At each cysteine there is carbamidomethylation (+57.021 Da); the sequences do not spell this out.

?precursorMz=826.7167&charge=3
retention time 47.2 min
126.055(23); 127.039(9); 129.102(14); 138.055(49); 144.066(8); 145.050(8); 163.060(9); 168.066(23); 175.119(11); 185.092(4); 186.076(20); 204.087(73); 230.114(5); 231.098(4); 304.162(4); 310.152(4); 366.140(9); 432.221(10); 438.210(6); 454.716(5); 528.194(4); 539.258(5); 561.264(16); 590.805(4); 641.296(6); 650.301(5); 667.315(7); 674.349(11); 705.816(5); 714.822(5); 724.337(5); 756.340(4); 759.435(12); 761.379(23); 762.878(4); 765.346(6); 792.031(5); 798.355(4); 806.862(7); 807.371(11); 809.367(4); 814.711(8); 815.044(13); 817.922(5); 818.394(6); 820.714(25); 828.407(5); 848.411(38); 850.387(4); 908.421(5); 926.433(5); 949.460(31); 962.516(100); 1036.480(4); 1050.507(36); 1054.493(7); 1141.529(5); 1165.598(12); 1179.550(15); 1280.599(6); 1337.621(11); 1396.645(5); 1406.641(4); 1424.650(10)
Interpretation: ATHQTQGTTQSGTETTSSLEQER [0.99]
Modifications: none
Chemical formula: C97H160N32O44
Precursor mass error: +0.7 ppm
Share of listed intensity explained: 46%
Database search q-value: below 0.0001
Matched peaks: y(7) at 848.411, y(9) at 1050.507, y(8) at 949.460, precursor-H2O(3+) at 820.714, y(6) at 761.379, y(4) at 561.264, y(10) at 1179.550, y(5) at 674.349, y(12) at 1337.621, y(1) at 175.119, b(8)-H2O at 807.371, y(13) at 1424.650, y(3) at 432.221, b(16)-H2O(2+) at 806.862, b(10) at 1054.493, b(6) at 667.315, b(15)(2+) at 765.346, b(4) at 438.210, y(11) at 1280.599, b(13)-H2O(2+) at 641.296, b(7) at 724.337, b(9) at 926.433, b(14)-H2O(2+) at 705.816, b(5) at 539.258, b(14)(2+) at 714.822, internal-QT at 230.114, b(11) at 1141.529, b(9)-H2O at 908.421, b(9)-H2O(2+) at 454.716, b(13)(2+) at 650.301, internal-TE at 231.098, y(2) at 304.162, b(3) at 310.152, b(10)-H2O at 1036.480, b(15)-H2O(2+) at 756.340, b(17)-H2O(2+) at 850.387, y(13)-H2O at 1406.641

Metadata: Sample source (organism): Bombyx mori. Sample details: extract: HILIC glycopeptide enrichment, trypsin in-solution digest. The peptides come from proteins digested with trypsin. Measured on Q Exactive HF (HCD).